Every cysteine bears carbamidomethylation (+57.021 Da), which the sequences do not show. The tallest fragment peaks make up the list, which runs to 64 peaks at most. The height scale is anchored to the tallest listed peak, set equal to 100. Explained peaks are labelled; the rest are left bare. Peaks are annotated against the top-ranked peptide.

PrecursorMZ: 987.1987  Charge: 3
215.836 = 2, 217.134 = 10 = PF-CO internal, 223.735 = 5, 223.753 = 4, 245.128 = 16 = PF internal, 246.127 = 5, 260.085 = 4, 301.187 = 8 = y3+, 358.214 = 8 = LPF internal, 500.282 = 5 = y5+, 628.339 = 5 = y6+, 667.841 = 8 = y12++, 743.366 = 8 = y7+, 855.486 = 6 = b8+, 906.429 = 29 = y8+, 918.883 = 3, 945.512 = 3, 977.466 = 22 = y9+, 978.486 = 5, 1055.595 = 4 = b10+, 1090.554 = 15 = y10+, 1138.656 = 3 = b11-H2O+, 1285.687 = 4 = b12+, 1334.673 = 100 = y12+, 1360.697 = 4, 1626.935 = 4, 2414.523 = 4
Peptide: AKIELSNVVTTEINLPFLAYDQQAGPK
Match probability: 0.90
Runners-up: none close
Modifications: none
Elemental formula: C134H215N33O42
Error: +1.4 ppm
Protein match: Chaperone protein DnaK (dnaK, A0A060HMF2)
Species: Nitrososphaera viennensis
Order not shown by the fragments: A1-V8, V9-T10, T11-E12, I13-L15, P16-F17, Q23-A24, G25-K27

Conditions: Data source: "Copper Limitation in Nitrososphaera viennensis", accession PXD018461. Species: Nitrososphaera viennensis EN76. Enzymatic digestion was performed using trypsin. The instrument used was Q Exactive Plus. Fragment m/z values are singly charged equivalents where a charge could be assigned, and as recorded otherwise.